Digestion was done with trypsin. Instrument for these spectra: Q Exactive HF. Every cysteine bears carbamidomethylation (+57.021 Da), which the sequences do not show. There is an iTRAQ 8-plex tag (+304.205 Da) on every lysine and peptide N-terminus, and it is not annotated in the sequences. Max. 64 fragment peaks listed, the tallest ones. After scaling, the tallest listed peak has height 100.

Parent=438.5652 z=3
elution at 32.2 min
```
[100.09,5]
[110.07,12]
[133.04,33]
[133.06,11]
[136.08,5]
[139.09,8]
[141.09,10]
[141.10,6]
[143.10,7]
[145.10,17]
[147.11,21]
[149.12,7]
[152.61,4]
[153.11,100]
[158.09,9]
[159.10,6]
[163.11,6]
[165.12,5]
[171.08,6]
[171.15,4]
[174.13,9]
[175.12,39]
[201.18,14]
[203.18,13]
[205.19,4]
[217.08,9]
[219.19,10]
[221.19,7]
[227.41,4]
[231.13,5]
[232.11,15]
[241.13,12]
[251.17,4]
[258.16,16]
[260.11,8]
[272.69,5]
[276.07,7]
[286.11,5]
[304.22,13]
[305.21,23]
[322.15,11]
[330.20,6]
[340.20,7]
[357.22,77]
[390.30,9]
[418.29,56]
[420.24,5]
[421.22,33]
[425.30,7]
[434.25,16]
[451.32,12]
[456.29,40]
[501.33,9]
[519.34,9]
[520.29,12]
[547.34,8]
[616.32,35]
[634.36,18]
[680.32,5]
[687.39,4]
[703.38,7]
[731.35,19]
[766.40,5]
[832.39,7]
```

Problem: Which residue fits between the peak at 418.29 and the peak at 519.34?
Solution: The gap amounts to 101.05; the matching residue is threonine (T) at residue mass 101.05.

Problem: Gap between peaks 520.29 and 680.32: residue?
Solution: The residue matching the gap of 160.03 is cysteine (C) with carbamidomethylation, residue mass 160.03.

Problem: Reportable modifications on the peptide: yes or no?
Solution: Yes, the peptide is modified: oxidation on M7.

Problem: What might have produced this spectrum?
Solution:
1. LTDCVVM[+15.9949]R (very high, 99%)

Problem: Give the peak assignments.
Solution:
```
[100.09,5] [n/a]
[110.07,12] [n/a]
[133.04,33] [imm. C(cam)]
[133.06,11] [n/a]
[136.08,5] [n/a]
[139.09,8] [n/a]
[141.09,10] [n/a]
[141.10,6] [n/a]
[143.10,7] [n/a]
[145.10,17] [n/a]
[147.11,21] [n/a]
[149.12,7] [n/a]
[152.61,4] [n/a]
[153.11,100] [n/a]
[158.09,9] [y1-17]
[159.10,6] [n/a]
[163.11,6] [n/a]
[165.12,5] [n/a]
[171.08,6] [n/a]
[171.15,4] [n/a]
[174.13,9] [n/a]
[175.12,39] [y1]
[201.18,14] [n/a]
[203.18,13] [n/a]
[205.19,4] [n/a]
[217.08,9] [n/a]
[219.19,10] [n/a]
[221.19,7] [n/a]
[227.41,4] [n/a]
[231.13,5] [n/a]
[232.11,15] [n/a]
[241.13,12] [n/a]
[251.17,4] [n/a]
[258.16,16] [y2-64]
[260.11,8] [n/a]
[272.69,5] [n/a]
[276.07,7] [n/a]
[286.11,5] [n/a]
[304.22,13] [n/a]
[305.21,23] [n/a]
[322.15,11] [y2]
[330.20,6] [n/a]
[340.20,7] [n/a]
[357.22,77] [y3-64]
[390.30,9] [a1]
[418.29,56] [b1]
[420.24,5] [n/a]
[421.22,33] [y3]
[425.30,7] [n/a]
[434.25,16] [n/a]
[451.32,12] [n/a]
[456.29,40] [y4-64]
[501.33,9] [b2-18]
[519.34,9] [b2]
[520.29,12] [y4]
[547.34,8] [n/a]
[616.32,35] [y5-64]
[634.36,18] [b3]
[680.32,5] [y5]
[687.39,4] [n/a]
[703.38,7] [n/a]
[731.35,19] [y6-64]
[766.40,5] [n/a]
[832.39,7] [y7-64]
```

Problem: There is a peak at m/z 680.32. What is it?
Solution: Peak m/z 680.32 -> y5: the last 5 residues (CVVMR), charge 1+.